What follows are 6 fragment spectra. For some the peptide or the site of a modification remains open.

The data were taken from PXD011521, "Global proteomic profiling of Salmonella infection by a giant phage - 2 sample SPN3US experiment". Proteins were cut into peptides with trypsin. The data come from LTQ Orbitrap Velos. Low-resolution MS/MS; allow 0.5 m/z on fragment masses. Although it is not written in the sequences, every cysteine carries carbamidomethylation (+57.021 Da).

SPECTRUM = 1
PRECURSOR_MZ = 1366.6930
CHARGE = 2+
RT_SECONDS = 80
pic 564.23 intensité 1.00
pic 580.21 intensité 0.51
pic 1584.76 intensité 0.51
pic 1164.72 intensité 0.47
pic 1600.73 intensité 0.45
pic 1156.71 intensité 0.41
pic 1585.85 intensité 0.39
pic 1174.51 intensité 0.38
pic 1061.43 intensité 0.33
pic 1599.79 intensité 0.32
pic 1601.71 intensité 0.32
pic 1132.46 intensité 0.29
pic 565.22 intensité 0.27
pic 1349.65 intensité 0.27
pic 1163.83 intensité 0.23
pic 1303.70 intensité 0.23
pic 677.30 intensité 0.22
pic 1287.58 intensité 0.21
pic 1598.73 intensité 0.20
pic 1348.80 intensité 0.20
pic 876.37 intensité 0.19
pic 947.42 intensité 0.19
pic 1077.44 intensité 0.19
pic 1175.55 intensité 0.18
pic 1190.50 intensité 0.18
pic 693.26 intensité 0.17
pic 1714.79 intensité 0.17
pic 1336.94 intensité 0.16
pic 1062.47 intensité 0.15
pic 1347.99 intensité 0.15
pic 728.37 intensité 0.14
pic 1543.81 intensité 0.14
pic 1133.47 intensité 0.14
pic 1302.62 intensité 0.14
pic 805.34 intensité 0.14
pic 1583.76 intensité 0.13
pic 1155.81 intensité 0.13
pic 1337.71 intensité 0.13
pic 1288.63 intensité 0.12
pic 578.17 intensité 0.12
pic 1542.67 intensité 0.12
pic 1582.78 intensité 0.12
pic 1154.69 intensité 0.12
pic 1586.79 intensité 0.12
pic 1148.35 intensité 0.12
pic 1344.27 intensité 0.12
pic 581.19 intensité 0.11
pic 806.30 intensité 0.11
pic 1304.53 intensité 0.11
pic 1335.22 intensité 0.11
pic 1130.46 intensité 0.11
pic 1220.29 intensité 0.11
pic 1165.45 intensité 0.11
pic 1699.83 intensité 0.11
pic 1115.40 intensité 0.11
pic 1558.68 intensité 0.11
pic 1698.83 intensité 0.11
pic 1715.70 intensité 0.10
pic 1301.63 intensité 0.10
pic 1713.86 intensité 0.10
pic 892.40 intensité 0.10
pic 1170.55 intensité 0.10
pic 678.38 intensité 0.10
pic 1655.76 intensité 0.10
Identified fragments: -
Peptide matches: unassigned

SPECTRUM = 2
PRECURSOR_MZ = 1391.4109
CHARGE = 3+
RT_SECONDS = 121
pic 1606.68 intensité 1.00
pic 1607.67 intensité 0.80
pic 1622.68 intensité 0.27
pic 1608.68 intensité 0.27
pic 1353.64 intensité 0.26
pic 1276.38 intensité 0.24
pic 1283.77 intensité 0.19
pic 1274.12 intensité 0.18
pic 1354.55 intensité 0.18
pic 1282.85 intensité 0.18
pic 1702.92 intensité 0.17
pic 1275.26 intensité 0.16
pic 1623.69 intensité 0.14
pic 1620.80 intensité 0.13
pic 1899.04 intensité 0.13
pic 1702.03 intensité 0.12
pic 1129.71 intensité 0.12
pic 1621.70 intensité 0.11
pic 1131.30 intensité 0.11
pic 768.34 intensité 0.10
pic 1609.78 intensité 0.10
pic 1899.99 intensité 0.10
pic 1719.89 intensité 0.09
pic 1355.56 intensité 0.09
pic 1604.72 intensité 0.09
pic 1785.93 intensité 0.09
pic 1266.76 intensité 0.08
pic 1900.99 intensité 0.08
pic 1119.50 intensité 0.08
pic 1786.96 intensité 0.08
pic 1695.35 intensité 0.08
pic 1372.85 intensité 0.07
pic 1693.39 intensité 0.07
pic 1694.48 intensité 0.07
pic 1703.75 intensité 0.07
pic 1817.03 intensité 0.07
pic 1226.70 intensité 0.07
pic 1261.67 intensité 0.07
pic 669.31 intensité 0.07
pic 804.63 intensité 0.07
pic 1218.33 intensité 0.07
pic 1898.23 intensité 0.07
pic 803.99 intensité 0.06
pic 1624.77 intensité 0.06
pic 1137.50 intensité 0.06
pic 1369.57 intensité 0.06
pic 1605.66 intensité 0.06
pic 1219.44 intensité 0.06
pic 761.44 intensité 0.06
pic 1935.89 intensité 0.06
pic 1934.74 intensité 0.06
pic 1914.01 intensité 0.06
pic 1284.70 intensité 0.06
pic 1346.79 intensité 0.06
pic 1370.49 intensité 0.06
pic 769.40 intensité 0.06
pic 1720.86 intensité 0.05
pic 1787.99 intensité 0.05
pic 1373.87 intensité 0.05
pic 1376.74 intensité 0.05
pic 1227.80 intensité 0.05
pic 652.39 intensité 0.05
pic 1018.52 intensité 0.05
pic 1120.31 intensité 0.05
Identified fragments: y(7) (761.44); y(9) (1018.52); y(10) (1119.50); y(11) (1266.76); y(12) (1353.64); y(15) (1606.68); y(15)^2 (803.99); y(16) (1719.89); y(21)^2 (1137.50); y(31)^2 (1604.72); y(33)^2 (1702.92); y(35)^2 (1817.03); b(6) (669.31); b(7) (768.34); b(18) (1785.93); b(19) (1899.04); b(25)^2 (1283.77); b(24)-18^2 (1218.33); b(7) 13C (769.40); y(10) 13C (1120.31); y(12) 13C (1354.55); y(15) 13C (1607.67); y(16) 13C (1720.86); b(18) 13C (1786.96); b(19) 13C (1899.99)
Peptide matches:
#1 LPTEVEVPVIGGHSGVTILP(ox)LLSQIPGVSFTEQEAAELTK (doubtful, 30%)
#2 something unlisted (leaning, 70%)

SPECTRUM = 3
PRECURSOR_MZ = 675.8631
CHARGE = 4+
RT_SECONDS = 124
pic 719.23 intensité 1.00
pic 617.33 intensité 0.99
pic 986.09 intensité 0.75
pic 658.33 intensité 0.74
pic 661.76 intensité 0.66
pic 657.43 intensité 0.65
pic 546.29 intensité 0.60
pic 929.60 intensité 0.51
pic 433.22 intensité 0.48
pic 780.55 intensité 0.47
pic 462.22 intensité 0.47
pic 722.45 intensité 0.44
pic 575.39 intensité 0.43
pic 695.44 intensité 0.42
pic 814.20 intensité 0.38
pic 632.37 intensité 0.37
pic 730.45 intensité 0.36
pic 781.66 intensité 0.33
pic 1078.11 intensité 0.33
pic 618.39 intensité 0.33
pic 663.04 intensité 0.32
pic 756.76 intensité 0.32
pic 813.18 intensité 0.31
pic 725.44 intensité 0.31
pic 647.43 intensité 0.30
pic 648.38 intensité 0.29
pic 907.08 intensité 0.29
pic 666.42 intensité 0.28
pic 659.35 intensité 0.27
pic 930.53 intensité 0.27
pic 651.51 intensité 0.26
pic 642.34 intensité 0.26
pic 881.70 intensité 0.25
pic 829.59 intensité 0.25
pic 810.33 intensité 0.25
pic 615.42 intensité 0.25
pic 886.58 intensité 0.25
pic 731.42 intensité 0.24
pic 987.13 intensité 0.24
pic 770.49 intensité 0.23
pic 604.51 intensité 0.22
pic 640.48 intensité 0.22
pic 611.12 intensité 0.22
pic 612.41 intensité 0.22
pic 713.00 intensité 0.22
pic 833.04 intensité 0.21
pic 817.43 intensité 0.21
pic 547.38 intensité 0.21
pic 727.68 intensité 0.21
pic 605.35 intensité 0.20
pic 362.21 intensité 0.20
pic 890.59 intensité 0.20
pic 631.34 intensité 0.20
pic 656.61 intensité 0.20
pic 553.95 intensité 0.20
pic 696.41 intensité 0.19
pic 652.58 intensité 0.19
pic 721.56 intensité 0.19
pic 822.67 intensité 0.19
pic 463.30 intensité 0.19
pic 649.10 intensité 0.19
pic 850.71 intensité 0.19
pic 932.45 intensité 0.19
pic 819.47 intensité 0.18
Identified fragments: y(4) (362.21); y(5) (433.22); y(6) (546.29); y(7) (617.33); y(8) (730.45); y(16)^2 (813.18); y(17)^2 (886.58); y(23)^3 (814.20); b(16)^2 (929.60); b(17)^2 (986.09); b(19)^2 (1078.11); y(6) 13C (547.38); y(7) 13C (618.39)
Peptide matches:
#1 FLETDIPLFGICLGH(ox)QLLALASGAK (doubtful, 35%)
#2 something unlisted (leaning, 65%)

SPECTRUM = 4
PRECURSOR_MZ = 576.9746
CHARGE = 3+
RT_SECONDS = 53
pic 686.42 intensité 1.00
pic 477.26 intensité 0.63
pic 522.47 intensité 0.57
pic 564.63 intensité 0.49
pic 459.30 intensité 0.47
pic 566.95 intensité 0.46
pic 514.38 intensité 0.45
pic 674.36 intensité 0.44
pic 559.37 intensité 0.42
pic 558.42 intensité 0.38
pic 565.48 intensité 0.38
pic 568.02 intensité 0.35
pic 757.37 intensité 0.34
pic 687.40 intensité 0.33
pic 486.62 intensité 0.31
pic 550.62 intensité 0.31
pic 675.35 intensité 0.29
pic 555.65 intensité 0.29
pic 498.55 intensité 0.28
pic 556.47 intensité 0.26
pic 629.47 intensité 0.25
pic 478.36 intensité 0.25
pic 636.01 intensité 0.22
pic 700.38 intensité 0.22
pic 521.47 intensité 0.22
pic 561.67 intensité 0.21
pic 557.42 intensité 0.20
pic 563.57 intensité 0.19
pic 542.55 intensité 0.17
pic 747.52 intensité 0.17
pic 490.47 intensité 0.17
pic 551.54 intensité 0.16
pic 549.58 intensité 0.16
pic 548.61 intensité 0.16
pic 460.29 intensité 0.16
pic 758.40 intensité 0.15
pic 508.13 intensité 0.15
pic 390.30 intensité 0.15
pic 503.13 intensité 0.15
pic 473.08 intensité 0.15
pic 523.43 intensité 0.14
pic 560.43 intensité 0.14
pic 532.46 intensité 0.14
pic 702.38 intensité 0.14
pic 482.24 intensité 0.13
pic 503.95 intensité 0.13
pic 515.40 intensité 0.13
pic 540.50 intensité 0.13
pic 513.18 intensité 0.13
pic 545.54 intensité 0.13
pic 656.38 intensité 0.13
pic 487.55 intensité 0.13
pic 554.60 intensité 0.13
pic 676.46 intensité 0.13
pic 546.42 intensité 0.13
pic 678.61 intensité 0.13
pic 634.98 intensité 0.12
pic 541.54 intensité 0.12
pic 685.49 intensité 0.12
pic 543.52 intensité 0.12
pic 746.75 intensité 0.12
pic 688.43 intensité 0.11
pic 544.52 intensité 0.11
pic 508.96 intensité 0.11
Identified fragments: -
Peptide matches: no reliable match

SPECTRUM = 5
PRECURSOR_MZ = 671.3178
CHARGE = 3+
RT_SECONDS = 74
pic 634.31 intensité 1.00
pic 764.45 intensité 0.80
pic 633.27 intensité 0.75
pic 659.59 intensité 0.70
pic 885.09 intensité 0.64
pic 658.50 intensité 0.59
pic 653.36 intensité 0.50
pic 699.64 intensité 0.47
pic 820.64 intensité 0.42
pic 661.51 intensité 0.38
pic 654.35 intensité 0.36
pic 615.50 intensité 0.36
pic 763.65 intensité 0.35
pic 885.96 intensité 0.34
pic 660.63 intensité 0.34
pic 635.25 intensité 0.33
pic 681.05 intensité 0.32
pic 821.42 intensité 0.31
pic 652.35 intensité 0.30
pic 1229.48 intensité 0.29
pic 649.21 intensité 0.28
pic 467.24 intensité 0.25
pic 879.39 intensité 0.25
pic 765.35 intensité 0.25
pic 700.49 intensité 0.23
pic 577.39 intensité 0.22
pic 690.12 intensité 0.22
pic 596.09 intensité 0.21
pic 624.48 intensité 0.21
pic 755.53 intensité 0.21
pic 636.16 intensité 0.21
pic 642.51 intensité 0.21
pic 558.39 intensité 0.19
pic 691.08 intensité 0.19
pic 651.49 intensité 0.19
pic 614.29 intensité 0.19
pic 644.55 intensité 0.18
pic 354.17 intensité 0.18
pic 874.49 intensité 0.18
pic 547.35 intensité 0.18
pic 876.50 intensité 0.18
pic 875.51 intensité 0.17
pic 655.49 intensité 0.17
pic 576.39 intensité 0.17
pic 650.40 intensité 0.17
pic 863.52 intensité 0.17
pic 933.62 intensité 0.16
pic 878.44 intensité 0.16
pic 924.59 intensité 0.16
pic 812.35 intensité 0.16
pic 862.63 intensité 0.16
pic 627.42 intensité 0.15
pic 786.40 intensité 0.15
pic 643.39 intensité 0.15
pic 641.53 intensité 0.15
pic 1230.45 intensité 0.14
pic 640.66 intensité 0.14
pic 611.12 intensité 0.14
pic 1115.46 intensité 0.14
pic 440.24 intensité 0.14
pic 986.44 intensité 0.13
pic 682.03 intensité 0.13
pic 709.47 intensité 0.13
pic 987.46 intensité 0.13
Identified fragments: y(5) (576.39); y(6) (633.27); y(7) (764.45); y(8) (878.44); y(12)^2 (699.64); y(13)^2 (763.65); y(14)^2 (820.64); y(15)^2 (885.09); b(5) (614.29); b(10)^2 (624.48); b(11)^2 (690.12); b(3)-18 (354.17); b(4)-18 (467.24); b(11)-18^2 (681.05); b(12)-18^2 (709.47); b(15)-18^2 (874.49); b(9)-18^2 or y(5)-18 (558.39); b(10)-18^2 or y(6)-18 (615.50); y(7) 13C (765.35)
Peptide matches:
#1 EIELEDKFENMGAQMVK via the M+1 peak (leaning, 65%)
#2 EIELEDKFENMGAQ(deam)MVK (doubtful, 20%)
#3 something unlisted (doubtful, 15%)
Deamidation and a 13C precursor both add about 1 Da.

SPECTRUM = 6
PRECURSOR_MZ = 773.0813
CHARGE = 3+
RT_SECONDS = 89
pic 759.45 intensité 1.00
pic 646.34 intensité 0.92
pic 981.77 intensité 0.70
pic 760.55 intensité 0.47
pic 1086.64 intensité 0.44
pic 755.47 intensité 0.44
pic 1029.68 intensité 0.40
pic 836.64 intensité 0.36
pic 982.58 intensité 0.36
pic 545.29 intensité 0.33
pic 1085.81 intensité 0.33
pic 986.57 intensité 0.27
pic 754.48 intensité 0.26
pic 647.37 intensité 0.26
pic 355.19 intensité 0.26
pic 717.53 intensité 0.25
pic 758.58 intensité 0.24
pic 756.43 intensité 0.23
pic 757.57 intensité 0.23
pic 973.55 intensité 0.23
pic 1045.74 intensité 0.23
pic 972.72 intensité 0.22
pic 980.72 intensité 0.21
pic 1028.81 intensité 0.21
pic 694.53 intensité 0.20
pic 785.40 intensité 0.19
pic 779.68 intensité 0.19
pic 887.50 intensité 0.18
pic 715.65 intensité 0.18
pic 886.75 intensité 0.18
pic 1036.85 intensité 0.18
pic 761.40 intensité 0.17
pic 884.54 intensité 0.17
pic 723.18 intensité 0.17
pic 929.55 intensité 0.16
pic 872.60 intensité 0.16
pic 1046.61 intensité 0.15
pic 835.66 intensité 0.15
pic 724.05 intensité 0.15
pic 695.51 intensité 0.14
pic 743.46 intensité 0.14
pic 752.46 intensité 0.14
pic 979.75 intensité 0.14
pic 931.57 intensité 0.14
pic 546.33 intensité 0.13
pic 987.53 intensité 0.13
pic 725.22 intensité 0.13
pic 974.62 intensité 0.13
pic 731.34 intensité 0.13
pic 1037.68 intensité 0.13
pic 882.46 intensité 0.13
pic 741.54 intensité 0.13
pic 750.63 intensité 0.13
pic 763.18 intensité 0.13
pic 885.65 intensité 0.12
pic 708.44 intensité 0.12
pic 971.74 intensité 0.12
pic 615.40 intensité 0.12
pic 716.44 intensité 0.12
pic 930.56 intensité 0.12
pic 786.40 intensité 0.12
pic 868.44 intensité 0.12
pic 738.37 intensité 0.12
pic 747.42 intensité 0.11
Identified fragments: y(5) (545.29); y(6) (646.34); y(7) (759.45); y(8) (872.60); y(9) (929.55); y(10) (986.57); y(12)^2 (615.40); y(14)^2 (717.53); y(19)^2 (981.77); b(4) (355.19); b(8) (785.40); b(9) (884.54); b(17)^2 (836.64); b(21)^2 (1029.68); b(22)^2 (1085.81); y(5) 13C (546.33); y(6) 13C (647.37); y(7) 13C (760.55); b(8) 13C (786.40); b(9) 13C (885.65); y(9) 13C (930.56); y(10) 13C (987.53)
Peptide matches:
#1 LIGAPP(ox)GYVGFDQGGLLTDAVIK (leaning, 70%)
#2 something unlisted (doubtful, 30%)